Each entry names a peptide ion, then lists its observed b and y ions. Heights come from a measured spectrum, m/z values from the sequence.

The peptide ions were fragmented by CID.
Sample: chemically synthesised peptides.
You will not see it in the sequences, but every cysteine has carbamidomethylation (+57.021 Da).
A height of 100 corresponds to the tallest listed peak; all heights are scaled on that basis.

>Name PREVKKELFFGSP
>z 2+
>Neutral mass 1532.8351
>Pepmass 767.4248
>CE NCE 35
482.2722 | 2% b4
564.3322 | 6% b9++
610.3671 | 6% b5
637.8664 | 18% b10++
666.3771 | 8% b11++
667.3450 | 5% y6
709.8932 | 100% b12++
718.8984 | 11% y12++
738.4621 | 5% b6
867.5047 | 3% b7
924.4825 | 2% y8
980.5887 | 4% b8
1127.6571 | 5% b9

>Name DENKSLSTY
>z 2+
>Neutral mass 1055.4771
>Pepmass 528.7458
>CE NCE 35
182.0812 | 52% y1
245.0768 | 40% b2
283.1288 | 52% y2
359.1198 | 8% b3
370.1609 | 48% y3
406.7111 | 4% y7++
438.2089 | 20% b8++
483.2449 | 8% y4
487.2147 | 20% b4
570.2770 | 24% y5
574.2467 | 8% b5
687.3308 | 100% b6
698.3719 | 20% y6
774.3629 | 56% b7
812.4149 | 92% y7
875.4105 | 96% b8

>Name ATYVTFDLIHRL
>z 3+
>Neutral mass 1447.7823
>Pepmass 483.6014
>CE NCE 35
144.6051 | 1% y2++
173.0921 | 4% b2
326.2187 | 2% y5++
336.1554 | 2% b3
425.2619 | 4% y3
435.2238 | 3% b4
457.2664 | 9% y7++
507.7902 | 21% y8++
557.3244 | 22% y9++
638.8561 | 100% y10++
651.4301 | 2% y5
659.3511 | 12% b11++
689.3799 | 5% y11++